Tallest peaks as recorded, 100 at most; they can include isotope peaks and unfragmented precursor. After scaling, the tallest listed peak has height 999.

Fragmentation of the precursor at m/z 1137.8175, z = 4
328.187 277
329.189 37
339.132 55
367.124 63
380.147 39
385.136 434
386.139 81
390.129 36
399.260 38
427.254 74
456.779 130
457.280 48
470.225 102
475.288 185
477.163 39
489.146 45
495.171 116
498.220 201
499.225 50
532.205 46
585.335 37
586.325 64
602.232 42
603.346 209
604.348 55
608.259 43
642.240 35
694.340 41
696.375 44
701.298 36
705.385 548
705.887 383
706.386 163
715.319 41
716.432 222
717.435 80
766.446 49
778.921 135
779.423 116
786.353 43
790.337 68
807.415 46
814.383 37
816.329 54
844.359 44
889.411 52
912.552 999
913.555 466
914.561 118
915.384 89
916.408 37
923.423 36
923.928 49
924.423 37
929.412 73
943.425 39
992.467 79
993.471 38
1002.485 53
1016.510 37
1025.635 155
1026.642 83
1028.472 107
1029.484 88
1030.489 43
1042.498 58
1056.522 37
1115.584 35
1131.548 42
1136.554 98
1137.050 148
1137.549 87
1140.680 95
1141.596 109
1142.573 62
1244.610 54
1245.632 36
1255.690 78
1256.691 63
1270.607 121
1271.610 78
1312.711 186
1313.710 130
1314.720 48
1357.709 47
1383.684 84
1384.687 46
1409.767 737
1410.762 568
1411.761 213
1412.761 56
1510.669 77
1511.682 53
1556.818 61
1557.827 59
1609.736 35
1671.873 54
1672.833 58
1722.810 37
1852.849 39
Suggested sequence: VDLVDDEELLELVEM(ox)EIRDLLSEYDFPGDDLPVIQGSALK - 99%
Elemental formula: C201H319N45O72S
Error: +0.1 ppm
Matched intensity: 75%
Bond coverage: 16 of 39
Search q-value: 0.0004
Taxon: Streptococcus pneumoniae
Measured neutral mass: 4547.241 Da
Residues whose order the peaks leave open: V1-L3, D5-E7, E8-L9, L10-E11, V13-Y24, P32-V33, G36-K40
Labelled peaks: y5 = 475.288, y6 = 603.346, y7 = 716.432, y9 = 912.552, y9²⁺ = 456.779, y10 = 1025.635, y12 = 1255.690, y13 = 1312.711, y14 = 1409.767, y14²⁺ = 705.385, y15 = 1556.818, y15²⁺ = 778.921, y16 = 1671.873, b3 = 328.187, b4 = 427.254, b7 = 786.353, b9 = 1028.472, b11 = 1270.607, b12 = 1383.684, y6-H2O = 585.335, y6-NH3 = 586.325, y14-H2O²⁺ = 696.375, a4 = 399.260, internal SEY = 380.147, internal PGDD = 385.136, internal DDEE = 489.146, internal SEYD = 495.171, internal PGDDL = 498.220, b3+i = 329.189, internal PGDD+i = 386.139, y9²⁺+i = 457.280, internal PGDDL+i = 499.225, y6+i = 604.348, y14²⁺+i = 705.887, y14²⁺+2i = 706.386, y7+i = 717.435, y15²⁺+i = 779.423, y9+i = 913.555, y9+2i = 914.561, y10+i = 1026.642, y12+i = 1256.691, b11+i = 1271.610, y13+i = 1313.710, y13+2i = 1314.720, b12+i = 1384.687, y14+i = 1410.762, y14+2i = 1411.761, y14+3i = 1412.761, y15+i = 1557.827

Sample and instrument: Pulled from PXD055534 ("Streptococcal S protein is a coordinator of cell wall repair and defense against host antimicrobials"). The sample was sourced from Streptococcus pneumoniae D39. Experimental condition: strain: D39; material: cell lysate; medium: C+Y medium; time: exponential phase (OD600 0.2); extract: GFP-Trap pull-down. The sample was digested using trypsin. Data acquired on Orbitrap Exploris 480.